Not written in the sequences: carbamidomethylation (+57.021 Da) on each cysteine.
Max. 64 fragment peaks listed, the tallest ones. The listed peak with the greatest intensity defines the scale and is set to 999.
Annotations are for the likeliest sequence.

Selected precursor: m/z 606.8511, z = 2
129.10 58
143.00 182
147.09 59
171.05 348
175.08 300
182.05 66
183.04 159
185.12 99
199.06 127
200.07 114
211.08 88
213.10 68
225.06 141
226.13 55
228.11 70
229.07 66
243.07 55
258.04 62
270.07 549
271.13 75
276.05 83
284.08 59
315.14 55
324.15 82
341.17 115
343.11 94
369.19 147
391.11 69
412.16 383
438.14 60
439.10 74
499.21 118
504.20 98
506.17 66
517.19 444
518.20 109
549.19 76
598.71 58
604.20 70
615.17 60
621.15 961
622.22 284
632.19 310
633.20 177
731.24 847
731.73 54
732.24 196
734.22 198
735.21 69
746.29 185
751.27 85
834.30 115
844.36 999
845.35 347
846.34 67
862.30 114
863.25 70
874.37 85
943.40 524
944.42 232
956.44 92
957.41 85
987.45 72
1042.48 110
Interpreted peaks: [(175.08, "y1"), (517.19, "y4"), (632.19, "y5"), (731.24, "y6"), (844.36, "y7"), (943.40, "y8"), (1042.48, "y9"), (171.05, "b2"), (270.07, "b3"), (369.19, "b4"), (499.21, "y4-H2O"), (615.17, "y5-NH3"), (143.00, "a2"), (341.17, "a4"), (518.20, "y4 isotope"), (845.35, "y7 isotope"), (944.42, "y8 isotope")]
Leading candidate: GLVVIVDNLDR, 0.99
Formula: C53H93N15O17; Mass error: +0.2 ppm; Protein: KAP NTPase domain-containing protein (Tery_3770, Q10Y56); Protein's organism: Trichodesmium erythraeum; Stretches of unproven order: G1-L2, N8-D10

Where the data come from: Derived from Trichodesmium erythraeum IMS101. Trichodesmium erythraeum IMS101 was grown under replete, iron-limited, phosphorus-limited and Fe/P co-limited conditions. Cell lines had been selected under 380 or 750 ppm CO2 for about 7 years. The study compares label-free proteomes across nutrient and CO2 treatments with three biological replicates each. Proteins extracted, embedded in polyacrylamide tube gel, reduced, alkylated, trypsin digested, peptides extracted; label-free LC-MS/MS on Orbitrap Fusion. Sample details: strain: IMS101. The protein sample was treated with trypsin for digestion. Acquisition was done on Orbitrap Fusion. Fragments were measured at unit resolution, so match them within 0.5 m/z.